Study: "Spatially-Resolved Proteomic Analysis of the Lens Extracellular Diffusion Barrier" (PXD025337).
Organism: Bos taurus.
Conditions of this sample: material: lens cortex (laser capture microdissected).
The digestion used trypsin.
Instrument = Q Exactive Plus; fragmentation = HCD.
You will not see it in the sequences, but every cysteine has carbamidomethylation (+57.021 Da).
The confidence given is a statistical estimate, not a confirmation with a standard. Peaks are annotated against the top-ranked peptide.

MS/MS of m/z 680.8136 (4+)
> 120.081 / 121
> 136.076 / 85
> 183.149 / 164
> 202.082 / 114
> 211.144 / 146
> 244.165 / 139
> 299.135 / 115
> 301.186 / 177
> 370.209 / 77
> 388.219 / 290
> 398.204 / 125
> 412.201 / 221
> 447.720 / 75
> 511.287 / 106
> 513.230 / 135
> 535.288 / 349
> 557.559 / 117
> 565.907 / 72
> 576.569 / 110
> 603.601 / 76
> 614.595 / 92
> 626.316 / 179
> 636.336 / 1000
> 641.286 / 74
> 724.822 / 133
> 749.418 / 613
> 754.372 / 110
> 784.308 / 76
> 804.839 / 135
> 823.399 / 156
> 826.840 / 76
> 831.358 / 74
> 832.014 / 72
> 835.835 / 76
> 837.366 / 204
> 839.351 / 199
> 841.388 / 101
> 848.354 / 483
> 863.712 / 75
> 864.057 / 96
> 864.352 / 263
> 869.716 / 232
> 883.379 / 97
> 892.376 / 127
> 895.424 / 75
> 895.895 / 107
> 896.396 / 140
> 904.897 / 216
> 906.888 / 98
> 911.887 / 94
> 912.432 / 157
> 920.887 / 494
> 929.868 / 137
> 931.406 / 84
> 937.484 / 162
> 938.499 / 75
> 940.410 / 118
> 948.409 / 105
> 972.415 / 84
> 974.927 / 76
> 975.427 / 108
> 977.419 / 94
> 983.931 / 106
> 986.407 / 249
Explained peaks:
y2: 244.165
y3: 301.186
y4: 388.219
y5: 535.288
y6: 636.336
y7: 749.418
y9: 937.484
y14²⁺: 724.822
y15²⁺: 804.839
y16²⁺: 848.354
y17²⁺: 904.897
y18²⁺: 940.410
y19²⁺: 983.931
b2: 211.144
b5: 511.287
b6: 626.316
b7: 754.372
b9: 912.432
y4-H2O: 370.209
y16-H2O²⁺: 839.351
y17-H2O²⁺: 895.895
y17-NH3²⁺: 896.396
y18-H2O²⁺: 931.406
y19-H2O²⁺: 974.927
y19-NH3²⁺: 975.427
b8-H2O: 823.399
b9-NH3: 895.424
a2: 183.149
SN internal: 202.082
PSN internal: 299.135
PSNV internal: 398.204
PSNVD internal: 513.230
PSNVDQ internal: 641.286
imm(F): 120.081
Hits:
1. LPSNVDQSALSCSLSADGMLTFSGPK, carrying a potassium ion in place of a proton (+37.956 Da) at an undetermined site (fairly confident, 90%)
Source protein: Alpha-crystallin A chain (CRYAA, P02470)
Position in protein: 120-145
Organism: Bos taurus
Observed mass: 2719.225 Da